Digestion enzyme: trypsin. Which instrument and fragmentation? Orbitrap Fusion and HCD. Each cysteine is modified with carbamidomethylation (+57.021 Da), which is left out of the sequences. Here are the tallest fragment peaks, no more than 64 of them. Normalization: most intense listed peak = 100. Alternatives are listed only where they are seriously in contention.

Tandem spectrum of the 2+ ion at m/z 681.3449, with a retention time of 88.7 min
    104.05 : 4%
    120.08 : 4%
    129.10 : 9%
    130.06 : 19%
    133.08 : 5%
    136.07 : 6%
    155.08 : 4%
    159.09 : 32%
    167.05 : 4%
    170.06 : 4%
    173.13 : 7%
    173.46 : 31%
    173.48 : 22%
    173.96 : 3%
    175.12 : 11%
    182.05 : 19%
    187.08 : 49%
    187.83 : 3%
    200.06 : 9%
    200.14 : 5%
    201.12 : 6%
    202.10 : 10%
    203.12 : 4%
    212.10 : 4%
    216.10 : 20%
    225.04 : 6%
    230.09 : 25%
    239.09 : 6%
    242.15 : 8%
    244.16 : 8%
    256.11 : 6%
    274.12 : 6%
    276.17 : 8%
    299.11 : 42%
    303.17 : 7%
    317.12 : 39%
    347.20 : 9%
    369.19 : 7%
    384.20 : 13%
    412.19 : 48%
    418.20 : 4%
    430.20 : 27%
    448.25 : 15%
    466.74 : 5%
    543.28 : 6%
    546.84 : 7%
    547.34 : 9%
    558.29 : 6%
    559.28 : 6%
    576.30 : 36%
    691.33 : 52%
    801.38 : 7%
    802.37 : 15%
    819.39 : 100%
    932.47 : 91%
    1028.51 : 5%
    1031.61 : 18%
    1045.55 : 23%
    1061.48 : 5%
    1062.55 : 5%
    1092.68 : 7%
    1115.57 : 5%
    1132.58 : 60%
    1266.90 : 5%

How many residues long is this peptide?
11 residues in total.

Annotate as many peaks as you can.
175.12 y1; 276.17 y2; 347.20 y3; 448.25 y4; 576.30 y5; 691.33 y6; 819.39 y7; 932.47 y8; 466.74 y8++; 1045.55 y9; 1132.58 y10; 230.09 b1; 317.12 b2; 430.20 b3; 558.29 y5-H2O; 559.28 y5-NH3; 801.38 y7-H2O; 802.37 y7-NH3; 1115.57 y10-NH3; 299.11 b2-H2O; 412.19 b3-H2O; 202.10 a1; 173.13 internal-SL-CO; 201.12 internal-SL; 242.15 internal-LQ; 159.09 immonium W

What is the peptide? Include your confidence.
#1 [Carbamyl]-WSLLQDQTATR 90%

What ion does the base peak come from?
m/z 819.39 represents y7, namely the last 7 residues (QDQTATR), charge 1+.

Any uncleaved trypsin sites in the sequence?
Zero.

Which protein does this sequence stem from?
Keratin, type II cytoskeletal 8 (H4Q32_015947, A0ABQ8LGT7), residues 202 to 212; the same sequence is also encoded elsewhere (other genes: 1).